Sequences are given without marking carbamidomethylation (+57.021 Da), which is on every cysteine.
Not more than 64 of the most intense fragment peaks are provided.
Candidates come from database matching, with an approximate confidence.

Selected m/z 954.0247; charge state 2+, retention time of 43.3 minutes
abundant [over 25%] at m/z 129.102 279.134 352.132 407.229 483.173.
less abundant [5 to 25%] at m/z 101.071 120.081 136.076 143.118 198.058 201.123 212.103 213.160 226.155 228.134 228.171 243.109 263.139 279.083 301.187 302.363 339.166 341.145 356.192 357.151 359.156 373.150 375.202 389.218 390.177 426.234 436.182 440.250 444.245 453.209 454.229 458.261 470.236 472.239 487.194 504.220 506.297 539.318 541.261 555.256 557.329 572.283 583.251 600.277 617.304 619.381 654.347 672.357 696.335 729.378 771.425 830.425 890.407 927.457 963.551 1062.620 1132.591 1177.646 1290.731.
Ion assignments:
101.071,immonium Q
120.081,immonium F
136.076,immonium Y
213.160,int(VI)
226.155,int(KP)
228.134,b2
228.171,int(VK)
243.109,int(NQ)
279.134,y2
339.166,b3-NH3
356.192,b3
357.151,int(NQN)
375.202,int(NFI)
389.218,y3-H2O
390.177,int(QNF)
407.229,y3
453.209,b4-NH3
470.236,b4
504.220,int(NQNF)
506.297,y4
600.277,b5-NH3
617.304,b5
619.381,y5
927.457,b8-NH3
963.551,y9
1062.620,y10
1177.646,y11
1290.731,y12
Ranking: {"LNQNFIDVGTSVIVKPY": "90%"}
Elemental formula: C88H139N21O26
Calculated monoisotopic mass: 1906.0200 Da
Precursor error: +7.8 ppm
Share of listed intensity explained: 54%
Bonds covered: 11 of 16
Neutral mass: 1906.035 Da
Termini: one end was not made by the enzyme
Residues the ladder does not order: L1-N2, G9-V12, P16-Y17

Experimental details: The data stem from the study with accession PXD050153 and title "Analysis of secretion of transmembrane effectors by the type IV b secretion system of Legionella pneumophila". Taxonomy: Legionella pneumophila. enzyme=trypsin. The peptide ions were fragmented by HCD; the mass spectrometer was Q Exactive.